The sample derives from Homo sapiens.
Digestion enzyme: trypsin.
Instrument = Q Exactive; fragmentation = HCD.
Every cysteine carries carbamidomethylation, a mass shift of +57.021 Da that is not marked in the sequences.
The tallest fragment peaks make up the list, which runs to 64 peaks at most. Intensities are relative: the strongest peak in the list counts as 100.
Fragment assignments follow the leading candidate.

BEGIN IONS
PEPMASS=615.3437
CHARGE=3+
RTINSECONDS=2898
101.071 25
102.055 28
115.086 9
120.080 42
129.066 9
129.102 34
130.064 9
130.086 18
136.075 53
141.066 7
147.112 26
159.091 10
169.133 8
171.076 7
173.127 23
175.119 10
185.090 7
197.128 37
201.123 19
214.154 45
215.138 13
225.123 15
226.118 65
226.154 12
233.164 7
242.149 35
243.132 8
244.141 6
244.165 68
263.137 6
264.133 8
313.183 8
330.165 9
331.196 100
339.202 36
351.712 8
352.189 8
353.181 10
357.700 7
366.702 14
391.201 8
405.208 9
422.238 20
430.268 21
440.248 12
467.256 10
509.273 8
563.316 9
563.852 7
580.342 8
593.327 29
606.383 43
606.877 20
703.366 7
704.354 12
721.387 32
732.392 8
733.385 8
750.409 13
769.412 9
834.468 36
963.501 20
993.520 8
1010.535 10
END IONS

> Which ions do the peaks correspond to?
101.07: a1, 102.06: imm(E), 129.10: y1-H2O, 130.09: y1-NH3, 136.08: imm(Y), 147.11: y1, 173.13: int(SL-CO), 185.09: int(SP), 197.13: int(LT-H2O), 201.12: int(SL), 214.15: a2, 215.14: int(LT), 225.12: b2-NH3, 226.12: int(PQ), 226.15: y2-H2O, 242.15: b2, 243.13: int(LE), 244.17: y2, 263.14: int(YV), 313.18: y3-H2O, 330.17: int(SLE), 331.20: y3, 339.20: b3, 352.19: y6-H2O^2, 405.21: int(LQY), 430.27: y4, 440.25: int(PQLT), 467.26: b4, 563.32: b5-NH3, 580.34: b5, 593.33: y5, 703.37: y6-H2O, 704.35: y6-NH3, 721.39: y6, 750.41: b7-H2O, 834.47: y7, 963.50: y8, 993.52: b9-NH3, 1010.54: b9

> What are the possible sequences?
QLPQLTSLELQYVSPK [99%]

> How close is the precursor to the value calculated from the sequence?
theoretical_mz=615.3436; error=+0.1 ppm.

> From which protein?
Serine/threonine-protein kinase mTOR (MTOR, P42345), residues 2114 to 2129.

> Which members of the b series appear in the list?
b2, b3, b4, b5 and b9.